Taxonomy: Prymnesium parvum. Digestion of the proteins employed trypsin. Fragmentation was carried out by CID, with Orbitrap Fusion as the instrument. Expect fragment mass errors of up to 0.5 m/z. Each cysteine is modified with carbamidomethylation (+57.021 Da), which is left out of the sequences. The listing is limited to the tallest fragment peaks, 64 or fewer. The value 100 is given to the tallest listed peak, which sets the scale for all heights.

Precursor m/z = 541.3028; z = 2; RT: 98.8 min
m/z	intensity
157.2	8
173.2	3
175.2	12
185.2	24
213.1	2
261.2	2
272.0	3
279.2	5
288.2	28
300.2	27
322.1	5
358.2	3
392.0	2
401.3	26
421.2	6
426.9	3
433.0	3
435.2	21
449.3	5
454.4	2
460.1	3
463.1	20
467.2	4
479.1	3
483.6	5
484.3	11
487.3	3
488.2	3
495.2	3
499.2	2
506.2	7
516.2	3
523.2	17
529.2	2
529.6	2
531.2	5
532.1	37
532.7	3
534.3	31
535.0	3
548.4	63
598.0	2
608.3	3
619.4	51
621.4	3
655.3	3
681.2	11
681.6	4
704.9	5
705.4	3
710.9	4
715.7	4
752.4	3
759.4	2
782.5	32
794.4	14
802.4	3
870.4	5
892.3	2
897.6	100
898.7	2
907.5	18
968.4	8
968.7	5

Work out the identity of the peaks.
175.2 [y1]; 185.2 [b2]; 288.2 [y2]; 300.2 [b3]; 401.3 [y3]; 435.2 [a4]; 449.3 [y7++]; 463.1 [b4]; 516.2 [b5-H2O]; 532.1 [precursor-H2O++]; 534.3 [b5]; 548.4 [y4]; 619.4 [y5]; 681.2 [b6]; 782.5 [y6]; 794.4 [b7]; 897.6 [y7]; 898.7 [y7 iso1]; 907.5 [b8]

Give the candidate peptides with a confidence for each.
LADYAFLLR
Certainty: 99%

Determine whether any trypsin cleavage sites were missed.
No site was missed.

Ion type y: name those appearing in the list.
y1, y2, y3, y4, y5, y6 and y7.

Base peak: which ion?
The peak at m/z 897.6 comes from y7, that is, the last 7 residues (DYAFLLR), charge 1+.

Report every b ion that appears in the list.
b2, b3, b4, b5, b6, b7 and b8.